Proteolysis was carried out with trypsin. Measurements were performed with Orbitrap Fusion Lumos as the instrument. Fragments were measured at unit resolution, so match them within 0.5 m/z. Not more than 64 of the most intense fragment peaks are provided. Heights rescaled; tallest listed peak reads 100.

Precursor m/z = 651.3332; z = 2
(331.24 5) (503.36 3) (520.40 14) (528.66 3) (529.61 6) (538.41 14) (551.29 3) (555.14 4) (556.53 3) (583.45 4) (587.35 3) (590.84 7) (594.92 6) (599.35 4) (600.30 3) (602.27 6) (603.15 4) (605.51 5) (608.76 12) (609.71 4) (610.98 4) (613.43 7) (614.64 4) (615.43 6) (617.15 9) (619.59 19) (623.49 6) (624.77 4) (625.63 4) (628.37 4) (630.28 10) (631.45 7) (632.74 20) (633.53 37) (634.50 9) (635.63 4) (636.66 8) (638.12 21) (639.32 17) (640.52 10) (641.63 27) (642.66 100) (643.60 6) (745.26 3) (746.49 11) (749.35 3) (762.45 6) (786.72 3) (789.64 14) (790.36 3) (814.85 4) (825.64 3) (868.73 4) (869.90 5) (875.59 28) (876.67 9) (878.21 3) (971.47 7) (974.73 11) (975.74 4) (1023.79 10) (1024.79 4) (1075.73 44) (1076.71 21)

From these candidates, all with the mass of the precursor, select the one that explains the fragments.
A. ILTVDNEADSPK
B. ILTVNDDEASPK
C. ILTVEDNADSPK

C, that is, ILTVEDNADSPK. Matched b and y ions: 7 for A, 7 for B and 10 for C.

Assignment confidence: near certain, 99%
Peak identities:
642.66 → parent-H2O++
1075.73 → y10
875.59 → y8
1076.71 → y10 M+1
538.41 → b5-H2O or y10++
974.73 → y9
746.49 → y7
876.67 → y8 M+1
613.43 → y6-H2O
331.24 → y3
975.74 → y9 M+1
556.53 → b5